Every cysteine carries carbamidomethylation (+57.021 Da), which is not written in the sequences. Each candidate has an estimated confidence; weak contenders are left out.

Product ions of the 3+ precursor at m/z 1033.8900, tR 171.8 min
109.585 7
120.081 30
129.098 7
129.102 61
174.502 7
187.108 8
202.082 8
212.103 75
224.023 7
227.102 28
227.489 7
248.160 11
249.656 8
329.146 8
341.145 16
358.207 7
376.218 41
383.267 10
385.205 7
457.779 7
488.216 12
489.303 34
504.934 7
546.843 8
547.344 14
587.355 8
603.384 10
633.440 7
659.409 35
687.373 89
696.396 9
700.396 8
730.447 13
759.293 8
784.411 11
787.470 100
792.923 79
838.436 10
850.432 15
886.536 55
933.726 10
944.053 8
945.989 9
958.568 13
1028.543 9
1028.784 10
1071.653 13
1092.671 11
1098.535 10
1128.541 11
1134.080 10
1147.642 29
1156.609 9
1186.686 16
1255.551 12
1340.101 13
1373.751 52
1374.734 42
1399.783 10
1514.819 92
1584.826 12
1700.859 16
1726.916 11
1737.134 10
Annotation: 248.160 [y2+ +TK] | 376.218 [y3+ +Q] | 489.303 [y4+ +I] | 659.409 [y6+ +GI] | 730.447 [y7+ +A] | 787.470 [y8+ +G] | 886.536 [y9+ +V] | 1147.642 [y11+ +NF] | 1373.751 [y13+ +PE] | 687.373 [y13++] | 1584.826 [y15+ +PN] | 792.923 [y15++] | 850.432 [y16++ +D] | 958.568 [b10+] | 1071.653 [b11+ +L] | 1186.686 [b12+ +D] | 1399.783 [b14+ +NV] | 700.396 [b14++] | 1514.819 [b15+ +D] | 1156.609 [b22++] | 129.102 [y1-H2O+] | 358.207 [y3-H2O+] | 784.411 [y15-NH3++] | 1098.535 [b21-NH3++] | 212.103 [int. PN] | 227.102 [int. PE] | 329.146 [int. DNV] | 341.145 [int. NPE] | 488.216 [int. PENF] | 120.081 [immonium F]
Proposed peptides:
#1 AKLLGFGSALLDNVDPNPENFVGAGIIQTK picked at isotope +1 [0.90]
Modifications: none | Calculated mass: 3097.6448 Da | Share of listed intensity explained: 74% | Cleavages seen: 14 of 29 | Protein's organism: Homo sapiens | Observed mass: 3098.648 Da (M+1 peak)

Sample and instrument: The sample under study is from Homo sapiens. Conditions of this sample: strain: K562; material: nuclear fraction; extract: total protein; method: nanoLC-MS/MS Q Exactive Plus, data-dependent; fraction: unfractionated. The protease used was trypsin. The fragments were produced by HCD.